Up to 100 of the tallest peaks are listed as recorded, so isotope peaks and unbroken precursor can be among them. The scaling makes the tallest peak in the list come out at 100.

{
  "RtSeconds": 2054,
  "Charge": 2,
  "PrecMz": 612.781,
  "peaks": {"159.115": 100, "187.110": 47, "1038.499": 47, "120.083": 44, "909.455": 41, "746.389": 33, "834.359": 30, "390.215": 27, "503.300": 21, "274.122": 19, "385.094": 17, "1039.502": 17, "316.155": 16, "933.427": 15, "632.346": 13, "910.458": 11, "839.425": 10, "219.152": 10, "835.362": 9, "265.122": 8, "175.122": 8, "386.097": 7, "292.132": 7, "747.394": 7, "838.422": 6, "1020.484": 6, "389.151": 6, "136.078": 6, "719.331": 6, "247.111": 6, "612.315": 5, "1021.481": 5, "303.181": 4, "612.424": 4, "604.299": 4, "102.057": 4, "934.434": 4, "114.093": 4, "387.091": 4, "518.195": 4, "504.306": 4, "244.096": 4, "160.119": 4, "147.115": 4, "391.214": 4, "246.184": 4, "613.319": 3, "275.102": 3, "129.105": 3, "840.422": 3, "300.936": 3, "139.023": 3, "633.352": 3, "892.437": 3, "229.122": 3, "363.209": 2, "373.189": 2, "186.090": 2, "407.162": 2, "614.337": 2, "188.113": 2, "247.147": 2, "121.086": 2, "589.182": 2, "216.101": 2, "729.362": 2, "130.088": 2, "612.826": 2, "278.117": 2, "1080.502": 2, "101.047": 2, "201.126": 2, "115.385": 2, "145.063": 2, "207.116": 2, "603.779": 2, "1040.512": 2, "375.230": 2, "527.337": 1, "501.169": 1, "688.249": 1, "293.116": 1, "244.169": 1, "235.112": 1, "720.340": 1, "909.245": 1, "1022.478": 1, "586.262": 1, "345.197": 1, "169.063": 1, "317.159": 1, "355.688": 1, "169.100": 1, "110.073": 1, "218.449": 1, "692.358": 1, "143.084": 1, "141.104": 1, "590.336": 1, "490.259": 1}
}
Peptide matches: {"GSFVDDNDEVK": "99%"}
Elemental formula: C51H77N13O22
Bond coverage: 9 of 10
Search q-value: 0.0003
Taxon: Brochothrix thermosphacta
Peak annotations: imm E = 102.057, imm F = 120.083, imm F M+1 = 121.086, y1-H2O = 129.105, y1-NH3 = 130.088, b2 = 145.063, y1 = 147.115, y2 = 246.184, b3-H2O = 274.122, b3 = 292.132, b4-H2O = 373.189, y3 = 375.230, y4 = 490.259, p-H2O++ = 603.779, y5 = 604.299, y6 = 719.331, y6 M+1 = 720.340, y7 = 834.359, y7 M+1 = 835.362, y8 = 933.427, y8 M+1 = 934.434, y9 = 1080.502
Another precursor seems to contribute: SVEYNELSQR [z=2] - y1 = 175.122, b2 = 187.110, y2 = 303.181, b3 = 316.155, y3 = 390.215, y4 = 503.300, y5 = 632.346, y6 = 746.389, y7 = 909.455, y8 = 1038.499

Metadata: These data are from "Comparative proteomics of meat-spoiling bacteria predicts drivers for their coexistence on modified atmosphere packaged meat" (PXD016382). The peptides come from proteins digested with trypsin. The fragmentation method was HCD, and the measurements were made on Q Exactive HF-X.